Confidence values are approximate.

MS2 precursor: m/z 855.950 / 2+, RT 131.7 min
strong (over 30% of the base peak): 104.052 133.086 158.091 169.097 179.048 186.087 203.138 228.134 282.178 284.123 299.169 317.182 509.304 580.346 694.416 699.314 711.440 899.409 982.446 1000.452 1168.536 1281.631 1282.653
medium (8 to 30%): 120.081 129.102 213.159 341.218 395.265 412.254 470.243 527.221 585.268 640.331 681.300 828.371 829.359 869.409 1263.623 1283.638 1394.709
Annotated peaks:
203.138,y2 +AL
317.182,y3 +N
711.440,y7
470.243,b5
585.268,b6 +D
828.371,b8 +GW
899.409,b9 +A
1000.452,b10 +T
1168.536,b12 +PA
1281.631,b13 +L
1394.709,b14 +L
299.169,y3-H2O
412.254,y4-H2O
694.416,y7-NH3
982.446,b10-H2O
1263.623,b13-H2O
158.091,int. NA-CO
169.097,int. PA
186.087,int. NA
228.134,int. LN
284.123,int. PAD
341.218,int. LLN
395.265,int. PALL
509.304,int. PALLN
527.221,int. PADGW
580.346,int. PALLNA
104.052,Imm-M
Leading candidate: LGMPADGWATPALLNAL (99%)
Elemental formula: C78H123N19O22S; Intensity explained: 76%; Bonds covered: 9 of 16; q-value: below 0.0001; Neutral mass: 1709.885 Da

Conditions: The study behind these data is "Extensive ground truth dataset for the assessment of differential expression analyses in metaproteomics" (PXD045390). The peptides result from digestion with trypsin. Measured on Orbitrap Exploris 480 (HCD).